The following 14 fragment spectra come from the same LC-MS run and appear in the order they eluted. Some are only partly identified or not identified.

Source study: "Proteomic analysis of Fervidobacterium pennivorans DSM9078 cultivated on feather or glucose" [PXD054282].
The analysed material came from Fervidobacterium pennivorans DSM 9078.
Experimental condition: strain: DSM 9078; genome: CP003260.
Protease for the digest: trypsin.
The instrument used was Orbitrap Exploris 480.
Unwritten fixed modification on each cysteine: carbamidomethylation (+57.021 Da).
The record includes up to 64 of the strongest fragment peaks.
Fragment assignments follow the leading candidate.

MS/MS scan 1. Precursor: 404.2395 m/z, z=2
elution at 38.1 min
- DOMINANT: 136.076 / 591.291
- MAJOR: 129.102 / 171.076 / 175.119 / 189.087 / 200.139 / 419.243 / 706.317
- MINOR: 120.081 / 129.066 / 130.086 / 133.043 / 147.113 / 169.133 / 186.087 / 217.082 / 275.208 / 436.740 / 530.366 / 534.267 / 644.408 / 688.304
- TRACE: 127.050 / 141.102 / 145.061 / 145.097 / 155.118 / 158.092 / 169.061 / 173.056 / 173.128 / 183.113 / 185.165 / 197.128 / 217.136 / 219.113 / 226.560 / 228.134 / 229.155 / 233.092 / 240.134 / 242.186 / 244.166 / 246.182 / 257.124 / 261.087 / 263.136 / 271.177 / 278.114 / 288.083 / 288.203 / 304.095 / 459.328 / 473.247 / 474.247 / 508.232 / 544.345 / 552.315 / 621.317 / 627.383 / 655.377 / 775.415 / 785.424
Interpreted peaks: y1 147.113, y2 275.208, y4 459.328, y5 530.366, y6 644.408, b2 278.114, y1-H2O 129.102, y1-NH3 130.086, y6-NH3 627.383, b2-NH3 261.087, int(NAA) 257.124, Y immonium 136.076
Shortlist: {"YNAALKK": "low", "YNAAIKK": "low"}
These differ only by I and L, which have the same mass.

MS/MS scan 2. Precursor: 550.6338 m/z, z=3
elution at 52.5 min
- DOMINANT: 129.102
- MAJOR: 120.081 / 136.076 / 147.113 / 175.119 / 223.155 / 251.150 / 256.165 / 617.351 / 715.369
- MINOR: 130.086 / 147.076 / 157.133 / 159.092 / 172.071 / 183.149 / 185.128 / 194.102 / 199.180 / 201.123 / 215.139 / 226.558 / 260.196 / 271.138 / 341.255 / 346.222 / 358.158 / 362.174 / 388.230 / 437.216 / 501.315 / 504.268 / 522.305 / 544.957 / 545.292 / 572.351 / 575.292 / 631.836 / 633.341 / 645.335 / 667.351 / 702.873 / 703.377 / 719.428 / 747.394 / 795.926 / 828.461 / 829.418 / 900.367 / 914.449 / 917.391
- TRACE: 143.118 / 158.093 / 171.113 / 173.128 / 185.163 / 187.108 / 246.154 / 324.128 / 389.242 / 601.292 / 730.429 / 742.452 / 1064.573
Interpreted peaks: y1 175.119, y2 246.154, y4 388.230, y5 501.315, y6 572.351, y11^2+ 633.341, y13^2+ 747.394, b9^2+ 575.292, b10^2+ 631.836, b11^2+ 667.351, b12^2+ 702.873, y1-NH3 158.093, b7-NH3 914.449, prec-NH3^3+ 544.957, int(AIA) 256.165, F immonium 120.081, prec-NH3^3+ isotope 545.292, b12^2+ isotope 703.377
Shortlist: {"RLDRFNQ[+0.9840]FAIAAAR": "low", "RLDRFN[+0.9840]QFAIAAAR": "very low"}
Too few site-determining ions to place the modification firmly.

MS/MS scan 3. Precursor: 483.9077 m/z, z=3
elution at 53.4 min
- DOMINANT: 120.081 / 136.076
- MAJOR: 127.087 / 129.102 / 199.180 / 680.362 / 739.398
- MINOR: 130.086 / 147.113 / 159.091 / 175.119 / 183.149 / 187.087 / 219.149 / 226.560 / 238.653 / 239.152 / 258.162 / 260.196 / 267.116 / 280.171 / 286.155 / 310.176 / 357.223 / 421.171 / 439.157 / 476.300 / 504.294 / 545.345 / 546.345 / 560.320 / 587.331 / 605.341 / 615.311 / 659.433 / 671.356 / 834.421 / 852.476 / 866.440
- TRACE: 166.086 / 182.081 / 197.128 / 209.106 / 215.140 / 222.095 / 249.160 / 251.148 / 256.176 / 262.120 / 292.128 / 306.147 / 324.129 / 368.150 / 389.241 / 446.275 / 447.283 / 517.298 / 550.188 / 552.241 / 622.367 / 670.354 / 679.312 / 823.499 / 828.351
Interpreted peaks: y1 166.086, b2 256.176, b3 357.223, b4 504.294, b5 605.341, y7-NH3 828.351, b2-NH3 239.152, b2-NH3^2+ 120.081, b5-H2O 587.331, a4 476.300
Shortlist: {"VRTFTQDDAHIF": "moderate"}

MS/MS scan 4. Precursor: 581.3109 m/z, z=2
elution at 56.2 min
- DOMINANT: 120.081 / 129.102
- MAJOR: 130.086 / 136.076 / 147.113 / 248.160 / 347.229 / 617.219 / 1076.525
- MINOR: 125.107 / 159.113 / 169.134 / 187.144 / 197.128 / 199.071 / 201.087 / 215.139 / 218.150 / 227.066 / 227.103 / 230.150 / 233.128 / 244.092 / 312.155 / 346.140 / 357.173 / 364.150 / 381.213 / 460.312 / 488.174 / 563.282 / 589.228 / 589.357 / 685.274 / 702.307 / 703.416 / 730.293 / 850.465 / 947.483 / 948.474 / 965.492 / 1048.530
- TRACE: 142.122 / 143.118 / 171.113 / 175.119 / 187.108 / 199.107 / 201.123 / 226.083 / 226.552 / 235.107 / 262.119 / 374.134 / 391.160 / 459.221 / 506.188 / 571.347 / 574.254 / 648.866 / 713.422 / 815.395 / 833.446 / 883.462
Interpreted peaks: y1 147.113, y2 248.160, y3 347.229, y4 460.312, y5 589.357, y7 850.465, y8 965.492, y9 1048.530, b2 197.128, b3 312.155, b4 459.221, b6 702.307, b7 815.395, y1-H2O 129.102, y1-NH3 130.086, y2-H2O 230.150, y5-H2O 571.347, y7-NH3 833.446, y8-H2O 947.483, y8-NH3 948.474, a2 169.134, int(T[-18.0106]D) 199.071, int(VT) 201.123, int(NE-H2O) 226.083, int(NE) 244.092, int(FN) 262.119, int(T[-18.0106]DF) 346.140, int(FNE) 391.160, int(DFNE) 506.188, F immonium 120.081
Shortlist: {"LT[-18.0106]DFNEIVTK": "moderate", "LTD[-18.0106]FNEIVTK": "very low"}
Too few site-determining ions to place the modification firmly.

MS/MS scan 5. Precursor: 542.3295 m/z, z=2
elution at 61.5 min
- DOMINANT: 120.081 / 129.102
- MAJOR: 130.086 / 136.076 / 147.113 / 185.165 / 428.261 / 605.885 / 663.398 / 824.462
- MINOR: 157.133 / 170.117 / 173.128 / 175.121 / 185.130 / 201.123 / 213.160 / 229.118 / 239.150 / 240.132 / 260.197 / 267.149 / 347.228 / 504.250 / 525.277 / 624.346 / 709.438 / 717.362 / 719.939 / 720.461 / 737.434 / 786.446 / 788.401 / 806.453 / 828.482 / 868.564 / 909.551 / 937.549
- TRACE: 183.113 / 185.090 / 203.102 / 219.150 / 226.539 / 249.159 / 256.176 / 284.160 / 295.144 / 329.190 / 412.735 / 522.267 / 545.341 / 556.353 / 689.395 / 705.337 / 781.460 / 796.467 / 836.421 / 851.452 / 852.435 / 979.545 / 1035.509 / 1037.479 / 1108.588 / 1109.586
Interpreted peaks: y1 147.113, y2 260.197, y3 347.228, y8 828.482, b2 256.176, b5 525.277, b6 624.346, b7 737.434, b8 824.462, b8^2+ 412.735, b9 937.549, y1-H2O 129.102, y1-NH3 130.086, y6-NH3^2+ 329.190, b2-NH3 239.150, b8-H2O 806.453, a7 709.438, a8 796.467, a9 909.551
Shortlist: {"VRPGDVISIK": "very high"}

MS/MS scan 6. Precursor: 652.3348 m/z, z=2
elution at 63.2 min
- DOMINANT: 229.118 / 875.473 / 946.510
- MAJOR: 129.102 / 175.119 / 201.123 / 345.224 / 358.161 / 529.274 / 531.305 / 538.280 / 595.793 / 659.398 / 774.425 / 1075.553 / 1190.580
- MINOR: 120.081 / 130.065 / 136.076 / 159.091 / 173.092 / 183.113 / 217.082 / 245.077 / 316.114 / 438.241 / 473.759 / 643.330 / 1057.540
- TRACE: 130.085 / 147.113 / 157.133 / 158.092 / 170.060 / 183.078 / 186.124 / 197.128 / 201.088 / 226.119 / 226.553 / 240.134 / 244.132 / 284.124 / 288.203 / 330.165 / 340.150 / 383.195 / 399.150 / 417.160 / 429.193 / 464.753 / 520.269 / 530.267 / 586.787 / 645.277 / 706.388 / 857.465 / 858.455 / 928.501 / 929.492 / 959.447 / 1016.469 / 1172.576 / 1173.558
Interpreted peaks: y1 175.119, y2 288.203, y3 345.224, y4 531.305, y5 659.398, y6 774.425, y7 875.473, y7^2+ 438.241, y8 946.510, y8^2+ 473.759, y9 1075.553, y9^2+ 538.280, y10 1190.580, y10^2+ 595.793, b2 229.118, b3 358.161, b6 645.277, b8 959.447, b9 1016.469, y1-NH3 158.092, y7-H2O 857.465, y8-H2O 928.501, y8-NH3 929.492, y8-H2O^2+ 464.753, y9-H2O 1057.540, y9-H2O^2+ 529.274, y10-H2O 1172.576, y10-NH3 1173.558, y10-H2O^2+ 586.787, b3-H2O 340.150, a2 201.123, a3 330.165, prec-H2O^2+ 643.330, int(AT) 173.092, int(EA-H2O) 183.078, int(EA) 201.088, int(TD) 217.082, int(DE) 245.077, int(DEA) 316.114, int(DEAT) 417.160, W immonium 159.091
Shortlist: {"LDEATDKWGIR": "very high"}

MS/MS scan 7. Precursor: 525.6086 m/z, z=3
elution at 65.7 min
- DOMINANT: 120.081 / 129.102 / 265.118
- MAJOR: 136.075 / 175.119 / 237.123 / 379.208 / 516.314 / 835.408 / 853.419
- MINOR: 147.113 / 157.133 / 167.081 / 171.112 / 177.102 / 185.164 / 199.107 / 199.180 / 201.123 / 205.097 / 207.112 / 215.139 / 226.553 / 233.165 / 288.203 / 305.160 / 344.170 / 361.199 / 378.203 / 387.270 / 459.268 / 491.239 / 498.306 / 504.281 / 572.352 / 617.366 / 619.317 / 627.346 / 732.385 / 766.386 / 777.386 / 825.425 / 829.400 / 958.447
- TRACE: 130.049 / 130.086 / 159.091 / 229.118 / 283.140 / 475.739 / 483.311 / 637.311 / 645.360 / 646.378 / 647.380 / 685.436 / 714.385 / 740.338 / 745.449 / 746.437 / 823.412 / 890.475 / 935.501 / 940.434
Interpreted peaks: none made
Shortlist: not identified

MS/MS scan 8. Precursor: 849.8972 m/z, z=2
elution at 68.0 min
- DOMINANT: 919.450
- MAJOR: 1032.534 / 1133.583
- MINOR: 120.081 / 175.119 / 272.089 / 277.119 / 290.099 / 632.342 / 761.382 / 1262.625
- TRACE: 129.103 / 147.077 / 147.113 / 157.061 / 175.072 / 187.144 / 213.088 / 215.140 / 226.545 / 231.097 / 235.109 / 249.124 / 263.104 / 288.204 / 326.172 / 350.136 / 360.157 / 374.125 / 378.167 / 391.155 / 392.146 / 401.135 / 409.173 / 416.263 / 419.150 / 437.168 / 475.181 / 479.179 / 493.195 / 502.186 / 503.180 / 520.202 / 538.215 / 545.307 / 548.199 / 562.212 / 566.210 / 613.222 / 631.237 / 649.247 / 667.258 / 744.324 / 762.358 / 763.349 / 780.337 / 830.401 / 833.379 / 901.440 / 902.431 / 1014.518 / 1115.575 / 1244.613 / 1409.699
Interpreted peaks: y1 175.119, y2 288.204, y3 416.263, y4 545.307, y5 632.342, y6 761.382, y8 919.450, y9 1032.534, y10 1133.583, y11 1262.625, y12 1409.699, b2 175.072, b3 290.099, b4 437.168, b5 566.210, b6 667.258, b7 780.337, y7-H2O 830.401, y8-H2O 901.440, y8-NH3 902.431, y9-H2O 1014.518, y10-H2O 1115.575, y11-H2O 1244.613, b2-H2O 157.061, b3-H2O 272.089, b5-H2O 548.199, b6-H2O 649.247, a2 147.077, a4 409.173, a5 538.215, int(TI-CO) 187.144, int(ET-H2O) 213.088, int(TI) 215.140, int(ET) 231.097, int(DF-CO) 235.109, int(FE-CO) 249.124, int(DF) 263.104, int(FE) 277.119, int(SDF) 350.136, int(FET-H2O) 360.157, int(FET) 378.167, int(DFE) 392.146, int(SDFE) 479.179, int(DFET) 493.195, F immonium 120.081
Shortlist: {"SSDFETIASESEQLR": "very high"}

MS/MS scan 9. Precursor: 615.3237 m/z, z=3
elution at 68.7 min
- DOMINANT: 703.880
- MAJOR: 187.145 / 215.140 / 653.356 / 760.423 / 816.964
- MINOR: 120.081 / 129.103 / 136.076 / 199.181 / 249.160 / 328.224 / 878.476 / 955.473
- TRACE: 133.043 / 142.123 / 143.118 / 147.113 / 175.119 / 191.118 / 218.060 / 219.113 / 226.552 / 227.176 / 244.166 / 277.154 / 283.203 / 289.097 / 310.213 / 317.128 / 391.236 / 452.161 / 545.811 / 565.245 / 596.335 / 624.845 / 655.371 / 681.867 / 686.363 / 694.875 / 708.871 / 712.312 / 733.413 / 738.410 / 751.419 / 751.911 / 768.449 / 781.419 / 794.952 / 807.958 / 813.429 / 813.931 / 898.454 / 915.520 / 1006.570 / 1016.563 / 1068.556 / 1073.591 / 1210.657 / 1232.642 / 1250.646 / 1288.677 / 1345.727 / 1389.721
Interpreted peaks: y1 175.119, y7 781.419, y8 878.476, y9 1006.570, y11 1210.657, y12^2+ 655.371, y14^2+ 733.413, y15^2+ 813.429, b2 219.113, a2 191.118, F immonium 120.081, C(cam) immonium 133.043, Y immonium 136.076, y15^2+ isotope 813.931
Shortlist: {"AFCGVVGFKPSYGLVSR": "moderate"}

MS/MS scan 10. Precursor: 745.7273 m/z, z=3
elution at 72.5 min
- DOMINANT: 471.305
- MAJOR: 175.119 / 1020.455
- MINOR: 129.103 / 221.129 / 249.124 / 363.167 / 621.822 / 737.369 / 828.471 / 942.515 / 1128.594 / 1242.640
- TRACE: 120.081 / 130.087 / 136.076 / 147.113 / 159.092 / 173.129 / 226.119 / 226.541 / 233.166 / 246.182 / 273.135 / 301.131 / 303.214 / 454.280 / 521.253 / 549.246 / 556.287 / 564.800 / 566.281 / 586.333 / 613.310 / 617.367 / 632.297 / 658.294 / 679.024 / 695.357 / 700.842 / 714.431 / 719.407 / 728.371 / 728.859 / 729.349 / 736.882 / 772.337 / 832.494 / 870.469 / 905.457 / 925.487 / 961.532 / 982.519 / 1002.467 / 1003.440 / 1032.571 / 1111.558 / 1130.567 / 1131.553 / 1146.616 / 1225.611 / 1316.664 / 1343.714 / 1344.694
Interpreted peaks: y1 175.119, y6 719.407, y7 832.494, y8 961.532, y9 1032.571, y10 1146.616, y18^3+ 679.024, y10-H2O 1128.594, y10-H2O^2+ 564.800, y12-NH3 1343.714, a2 173.129, Y immonium 136.076
Shortlist: {"SLPQANYTTINAELSDLKTR": "high"}

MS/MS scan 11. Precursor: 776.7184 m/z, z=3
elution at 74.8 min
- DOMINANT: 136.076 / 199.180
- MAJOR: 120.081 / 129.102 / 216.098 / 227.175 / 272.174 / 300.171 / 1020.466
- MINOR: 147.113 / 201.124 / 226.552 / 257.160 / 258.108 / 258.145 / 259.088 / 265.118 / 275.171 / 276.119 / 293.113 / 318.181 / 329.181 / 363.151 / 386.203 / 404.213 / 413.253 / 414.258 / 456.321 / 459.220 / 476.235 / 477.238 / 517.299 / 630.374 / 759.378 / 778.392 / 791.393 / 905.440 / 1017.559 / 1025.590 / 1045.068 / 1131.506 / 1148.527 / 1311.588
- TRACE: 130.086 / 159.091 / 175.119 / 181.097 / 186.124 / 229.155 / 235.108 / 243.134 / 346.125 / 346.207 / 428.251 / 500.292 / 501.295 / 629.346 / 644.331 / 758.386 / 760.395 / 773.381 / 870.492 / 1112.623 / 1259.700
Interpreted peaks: y1 147.113, y2 275.171, y3 404.213, y4 517.299, y7 905.440, y8 1020.466, y9 1148.527, y10 1311.588, b2 227.175, b8 870.492, b9 1017.559, y1-H2O 129.102, y1-NH3 130.086, y2-H2O 257.160, y2-NH3 258.145, y3-H2O 386.203, y6-NH3 773.381, y9-NH3 1131.506, a2 199.180, int(GK) 186.124, int(SF) 235.108, int(IE) 243.134, int(EQ) 258.108, int(IEGK) 428.251, int(LESF) 477.238, F immonium 120.081, Y immonium 136.076
Shortlist: {"IIEGKLESFYQDN[+0.9840]CLLEQK": "high"}

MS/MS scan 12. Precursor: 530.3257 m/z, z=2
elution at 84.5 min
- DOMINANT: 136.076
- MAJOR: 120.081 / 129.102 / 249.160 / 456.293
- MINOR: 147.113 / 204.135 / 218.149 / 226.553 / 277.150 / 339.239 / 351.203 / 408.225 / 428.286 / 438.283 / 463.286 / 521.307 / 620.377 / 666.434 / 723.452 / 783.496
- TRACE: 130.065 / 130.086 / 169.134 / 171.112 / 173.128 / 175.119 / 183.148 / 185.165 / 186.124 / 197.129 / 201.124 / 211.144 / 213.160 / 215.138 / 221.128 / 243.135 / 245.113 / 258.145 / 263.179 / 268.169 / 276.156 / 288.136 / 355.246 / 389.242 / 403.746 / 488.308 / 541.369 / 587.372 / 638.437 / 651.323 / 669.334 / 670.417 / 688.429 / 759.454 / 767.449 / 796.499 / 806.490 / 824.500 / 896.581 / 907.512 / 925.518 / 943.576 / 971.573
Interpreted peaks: y2 218.149, y4 428.286, y5 541.369, y6 670.417, y7 783.496, y8 896.581, b2 277.150, y2-NH3 201.124, b7-H2O 824.500, a2 249.160, int(PLK) 339.239, Y immonium 136.076
Shortlist: {"YLLELPLKA": "high"}

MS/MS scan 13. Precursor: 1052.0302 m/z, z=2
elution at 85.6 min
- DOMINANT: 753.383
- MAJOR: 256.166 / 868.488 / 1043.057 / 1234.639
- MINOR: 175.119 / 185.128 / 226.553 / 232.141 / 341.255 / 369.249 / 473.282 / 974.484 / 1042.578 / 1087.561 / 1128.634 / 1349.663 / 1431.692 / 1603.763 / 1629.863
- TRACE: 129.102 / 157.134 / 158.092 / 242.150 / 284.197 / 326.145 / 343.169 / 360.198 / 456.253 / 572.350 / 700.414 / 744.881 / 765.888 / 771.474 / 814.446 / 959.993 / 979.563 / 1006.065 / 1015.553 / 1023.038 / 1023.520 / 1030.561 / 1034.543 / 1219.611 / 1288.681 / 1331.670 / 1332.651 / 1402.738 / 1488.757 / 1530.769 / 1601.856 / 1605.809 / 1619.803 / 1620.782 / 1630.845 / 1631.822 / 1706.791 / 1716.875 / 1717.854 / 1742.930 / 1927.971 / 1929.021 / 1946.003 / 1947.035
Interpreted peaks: y1 175.119, y11 1219.611, y13 1431.692, y16 1706.791, b3 284.197, y1-NH3 158.092
Shortlist: {"LGILSGMPDGTFQ[+0.9840]GNQPLTR": "very low", "LGILSGMPDGTFQGN[+0.9840]QPLTR": "very low", "LGILSGMPDGTFQGNQ[+0.9840]PLTR": "very low"}
Too few site-determining ions to place the modification firmly.

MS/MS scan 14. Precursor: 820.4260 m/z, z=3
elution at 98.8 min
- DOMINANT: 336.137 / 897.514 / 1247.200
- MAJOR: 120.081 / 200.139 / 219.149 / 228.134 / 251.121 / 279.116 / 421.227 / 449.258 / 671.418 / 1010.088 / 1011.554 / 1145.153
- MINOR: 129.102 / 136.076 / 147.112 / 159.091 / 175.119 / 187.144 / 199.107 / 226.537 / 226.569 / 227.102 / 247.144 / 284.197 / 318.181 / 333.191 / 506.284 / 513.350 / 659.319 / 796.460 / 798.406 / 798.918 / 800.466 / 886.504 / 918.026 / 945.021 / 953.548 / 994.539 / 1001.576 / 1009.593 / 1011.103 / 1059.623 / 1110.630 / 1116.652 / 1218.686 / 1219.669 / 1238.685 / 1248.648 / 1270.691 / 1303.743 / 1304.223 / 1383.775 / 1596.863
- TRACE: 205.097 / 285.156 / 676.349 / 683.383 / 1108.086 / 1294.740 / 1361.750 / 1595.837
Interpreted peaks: y1 147.112, y2 333.191, y12 1595.837, y12^2+ 798.406, b2 247.144, y1-H2O 129.102, a2 219.149, F immonium 120.081, Y immonium 136.076, W immonium 159.091
Shortlist: {"FVIDLFEPNKQYINYELWK": "low"}